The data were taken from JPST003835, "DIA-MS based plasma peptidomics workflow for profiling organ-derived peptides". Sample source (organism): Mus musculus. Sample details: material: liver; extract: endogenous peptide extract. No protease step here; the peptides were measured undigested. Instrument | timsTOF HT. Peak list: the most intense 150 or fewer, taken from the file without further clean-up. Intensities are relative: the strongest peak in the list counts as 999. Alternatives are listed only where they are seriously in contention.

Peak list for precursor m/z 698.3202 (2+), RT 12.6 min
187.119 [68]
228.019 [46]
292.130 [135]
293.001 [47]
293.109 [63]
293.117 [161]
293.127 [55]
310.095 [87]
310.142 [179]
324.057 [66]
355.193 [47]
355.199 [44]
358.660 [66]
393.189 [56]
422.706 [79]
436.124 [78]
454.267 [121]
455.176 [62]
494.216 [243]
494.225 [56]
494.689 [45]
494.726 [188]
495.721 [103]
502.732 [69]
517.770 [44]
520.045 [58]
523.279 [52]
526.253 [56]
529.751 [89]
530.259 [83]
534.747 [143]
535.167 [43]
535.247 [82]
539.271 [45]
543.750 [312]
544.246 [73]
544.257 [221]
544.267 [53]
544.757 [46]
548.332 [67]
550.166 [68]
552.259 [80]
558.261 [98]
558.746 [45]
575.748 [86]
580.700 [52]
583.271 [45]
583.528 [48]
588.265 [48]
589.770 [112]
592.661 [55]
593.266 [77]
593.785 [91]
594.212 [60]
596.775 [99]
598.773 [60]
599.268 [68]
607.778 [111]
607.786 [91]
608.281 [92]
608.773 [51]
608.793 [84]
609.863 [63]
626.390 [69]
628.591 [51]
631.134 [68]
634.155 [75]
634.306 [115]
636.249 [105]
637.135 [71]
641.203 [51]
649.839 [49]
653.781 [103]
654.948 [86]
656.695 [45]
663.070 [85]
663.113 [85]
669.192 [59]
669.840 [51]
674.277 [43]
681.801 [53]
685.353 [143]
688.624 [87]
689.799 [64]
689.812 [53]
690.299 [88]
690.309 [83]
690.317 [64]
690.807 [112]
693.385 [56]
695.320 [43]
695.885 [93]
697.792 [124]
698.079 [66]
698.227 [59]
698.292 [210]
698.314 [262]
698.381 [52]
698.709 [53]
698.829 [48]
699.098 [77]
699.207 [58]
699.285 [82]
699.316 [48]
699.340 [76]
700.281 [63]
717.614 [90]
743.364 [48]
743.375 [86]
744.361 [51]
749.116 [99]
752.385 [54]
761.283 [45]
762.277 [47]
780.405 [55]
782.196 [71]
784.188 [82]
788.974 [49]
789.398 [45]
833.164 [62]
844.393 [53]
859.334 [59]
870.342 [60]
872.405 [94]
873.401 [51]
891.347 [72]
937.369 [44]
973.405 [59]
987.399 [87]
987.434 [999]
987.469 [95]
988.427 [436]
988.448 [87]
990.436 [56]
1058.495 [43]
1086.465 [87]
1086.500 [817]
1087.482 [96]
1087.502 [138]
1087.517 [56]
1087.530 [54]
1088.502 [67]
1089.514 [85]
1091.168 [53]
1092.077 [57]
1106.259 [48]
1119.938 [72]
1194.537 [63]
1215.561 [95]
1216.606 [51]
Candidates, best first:
1. KPEVSSDEDVQY - probable
Molecular formula: C59H90N14O25
Calculated mass: 1394.6202 Da
Precursor error: +4.1 ppm
Intensity explained: 32%
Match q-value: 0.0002
Species: Mus musculus
Precursor neutral mass: 1394.626 Da
Assigned peaks:
292.13 y2-H2O
293.12 y2-NH3
310.14 y2
355.20 b3
454.27 b4
494.22 b9^2
523.28 b5-H2O
534.75 b10-H2O^2
535.25 b10-H2O^2 M+1
543.75 b10^2
598.77 b11-H2O^2
599.27 b11-NH3^2
607.78 b11^2
608.28 b11^2 M+1
636.25 y5-NH3
689.80 parent-NH3^2
690.30 parent-NH3^2 M+1
690.81 parent-NH3^2 M+2
743.36 b7
872.41 b8
873.40 b8 M+1
987.43 b9
1086.50 b10
1087.50 b10 M+1
1088.50 b10 M+2
1089.51 b10 M+3